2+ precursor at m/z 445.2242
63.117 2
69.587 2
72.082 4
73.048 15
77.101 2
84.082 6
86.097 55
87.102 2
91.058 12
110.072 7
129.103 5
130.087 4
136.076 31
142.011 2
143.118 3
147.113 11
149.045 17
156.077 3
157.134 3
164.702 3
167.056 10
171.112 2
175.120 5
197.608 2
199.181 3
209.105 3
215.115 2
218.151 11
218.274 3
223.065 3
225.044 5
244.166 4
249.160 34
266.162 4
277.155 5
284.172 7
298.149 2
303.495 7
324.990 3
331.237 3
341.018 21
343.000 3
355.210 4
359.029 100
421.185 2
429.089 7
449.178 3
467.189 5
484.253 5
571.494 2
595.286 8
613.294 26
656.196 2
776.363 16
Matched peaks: y1 +K (147.113), y2 +H (284.172), y3 +A (355.210), y4 +E (484.253), y5 +E (613.294), y6 +Y (776.363), b2 +LY (277.155), y1-H2O (129.103), y1-NH3 (130.087), y2-H2O (266.162), y5-H2O (595.286), y5-H2O^2+ (298.149), a2 (249.160), internal-AH (209.105), internal-EEAH (467.189), imm(K-NH3) (84.082), imm(L/I) (86.097), imm(H) (110.072), imm(Y) (136.076), imm(L/I) iso1 (87.102)
Suggested sequence: LYEEAHK [0.99]
Modifications: none
Theoretical neutral mass: 888.4341 Da
Intensity explained: 47%
From protein: RH18867p (CG13886, Q8IGH5)
Position in protein: 10-16
Taxon: Drosophila melanogaster
Order taken from the database: none

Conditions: The sample was taken from Drosophila melanogaster. Recorded for this sample: material: cultured cells; medium: Schneider's Drosophila medium; time: 48 h. The protease used was trypsin. Acquisition: HCD on Q Exactive HF.